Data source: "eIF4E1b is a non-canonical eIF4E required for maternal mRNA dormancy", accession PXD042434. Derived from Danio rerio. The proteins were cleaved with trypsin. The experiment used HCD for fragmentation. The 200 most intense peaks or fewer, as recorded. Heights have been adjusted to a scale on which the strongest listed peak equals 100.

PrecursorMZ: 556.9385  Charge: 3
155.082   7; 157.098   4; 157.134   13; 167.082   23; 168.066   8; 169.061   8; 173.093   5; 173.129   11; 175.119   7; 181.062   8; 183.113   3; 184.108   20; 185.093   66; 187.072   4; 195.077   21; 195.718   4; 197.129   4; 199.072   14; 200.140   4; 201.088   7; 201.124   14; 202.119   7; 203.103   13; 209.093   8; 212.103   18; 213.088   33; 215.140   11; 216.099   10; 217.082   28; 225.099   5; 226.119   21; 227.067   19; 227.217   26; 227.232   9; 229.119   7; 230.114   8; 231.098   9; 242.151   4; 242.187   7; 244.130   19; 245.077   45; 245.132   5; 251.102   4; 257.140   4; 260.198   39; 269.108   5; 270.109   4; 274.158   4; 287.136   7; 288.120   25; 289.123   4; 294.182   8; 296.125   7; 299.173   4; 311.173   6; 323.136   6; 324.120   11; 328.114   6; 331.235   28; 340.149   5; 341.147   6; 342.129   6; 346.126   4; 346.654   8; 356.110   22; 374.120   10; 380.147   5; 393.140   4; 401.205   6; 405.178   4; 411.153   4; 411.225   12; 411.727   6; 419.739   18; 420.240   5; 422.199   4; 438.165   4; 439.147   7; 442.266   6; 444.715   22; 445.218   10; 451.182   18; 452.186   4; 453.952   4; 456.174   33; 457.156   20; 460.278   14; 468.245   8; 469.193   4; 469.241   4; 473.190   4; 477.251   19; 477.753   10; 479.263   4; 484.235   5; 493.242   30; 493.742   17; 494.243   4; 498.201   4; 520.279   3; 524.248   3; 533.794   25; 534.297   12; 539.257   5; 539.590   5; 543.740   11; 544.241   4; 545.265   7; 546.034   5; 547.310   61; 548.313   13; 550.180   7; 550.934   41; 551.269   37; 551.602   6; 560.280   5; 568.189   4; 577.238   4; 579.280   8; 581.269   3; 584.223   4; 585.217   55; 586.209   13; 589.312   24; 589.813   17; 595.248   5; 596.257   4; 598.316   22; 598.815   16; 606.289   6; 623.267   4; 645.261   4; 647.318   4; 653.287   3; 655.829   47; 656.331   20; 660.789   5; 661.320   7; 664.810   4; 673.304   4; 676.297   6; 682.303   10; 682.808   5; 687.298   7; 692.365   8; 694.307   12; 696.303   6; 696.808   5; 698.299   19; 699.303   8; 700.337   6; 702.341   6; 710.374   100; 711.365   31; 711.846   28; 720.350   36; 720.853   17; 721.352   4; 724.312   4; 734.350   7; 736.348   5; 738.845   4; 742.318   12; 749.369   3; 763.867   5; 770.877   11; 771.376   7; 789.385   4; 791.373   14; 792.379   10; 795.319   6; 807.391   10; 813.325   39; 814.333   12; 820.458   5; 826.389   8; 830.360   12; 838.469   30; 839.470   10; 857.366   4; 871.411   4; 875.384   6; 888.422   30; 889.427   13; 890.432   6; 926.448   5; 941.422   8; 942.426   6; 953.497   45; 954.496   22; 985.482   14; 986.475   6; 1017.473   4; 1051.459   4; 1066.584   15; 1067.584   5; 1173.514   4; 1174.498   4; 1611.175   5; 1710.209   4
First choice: QTEDELDKYSEALK (firm, 99%)
Mods: none
Formula: C71H113N17O29
Monoisotopic mass: 1667.7890 Da
Error: +2.8 ppm
Protein: Tropomyosin alpha-1 chain (tpm4a, Q5U3J6)
Taxon: Danio rerio
Precursor neutral mass: 1667.794 Da
Order taken from the database: L13-K14
Interpreted peaks: internal EA-CO at 173.093, internal SE-H2O at 199.072, internal EA at 201.088, internal LD-CO at 201.124, a(2) at 202.119, internal TE-CO at 203.103, b(2)-H2O at 212.103, b(2)-NH3 at 213.088, internal SE at 217.082, internal ED-H2O at 227.067, internal LD at 229.119, b(2) at 230.114, internal TE at 231.098, y(2)-H2O at 242.187, internal DK at 244.130, internal ED at 245.077, internal DK isotope at 245.132, internal YS at 251.102, y(2) at 260.198, internal SEA-H2O at 270.109, y(5) 2+ at 274.158, internal SEA at 288.120, internal SEA isotope at 289.123, internal TED-H2O at 328.114, y(3) at 331.235, b(3)-H2O at 341.147, b(3)-NH3 at 342.129, internal TED at 346.126, internal EDE-H2O at 356.110, internal EDE at 374.120, internal YSE at 380.147, internal SEAL at 401.205, y(7)-NH3 2+ at 411.225, y(7)-NH3 2+ isotope at 411.727, y(7) 2+ at 419.739, y(7) 2+ isotope at 420.240, y(4)-H2O at 442.266, internal YSEA at 451.182, internal YSEA isotope at 452.186, b(4)-H2O at 456.174, b(4)-NH3 at 457.156, y(4) at 460.278, y(8)-H2O 2+ at 468.245, internal DELD at 473.190, y(8) 2+ at 477.251, y(8) 2+ isotope at 477.753, internal LDKY at 520.279, y(9) 2+ at 533.794, y(9) 2+ isotope at 534.297, y(5) at 547.310, y(5) isotope at 548.313, parent-H2O 3+ at 550.934, parent-H2O 3+ isotope at 551.269, parent-H2O 3+ 2nd isotope at 551.602, b(5)-H2O at 585.217, y(10)-H2O 2+ at 589.312, y(10)-H2O 2+ isotope at 589.813, y(10) 2+ at 598.316, y(10) 2+ isotope at 598.815, y(11)-NH3 2+ at 647.318, y(11) 2+ at 655.829, y(11) 2+ isotope at 656.331, b(11)-H2O 2+ at 660.789, y(6)-H2O at 692.365, b(12)-H2O 2+ at 696.303, b(12)-H2O 2+ isotope at 696.808, b(6)-H2O at 698.299, b(6)-H2O isotope at 699.303, y(6) at 710.374, y(12) 2+ at 720.350, y(12) 2+ isotope at 720.853, y(12) 2+ 2nd isotope at 721.352, y(13) 2+ at 770.877, y(13) 2+ isotope at 771.376, b(7)-H2O at 813.325, b(7)-H2O isotope at 814.333, y(7)-H2O at 820.458, y(7) at 838.469, y(7) isotope at 839.470, b(8)-H2O at 941.422, b(8)-H2O isotope at 942.426, y(8) at 953.497, y(8) isotope at 954.496, y(9) at 1066.584, y(9) isotope at 1067.584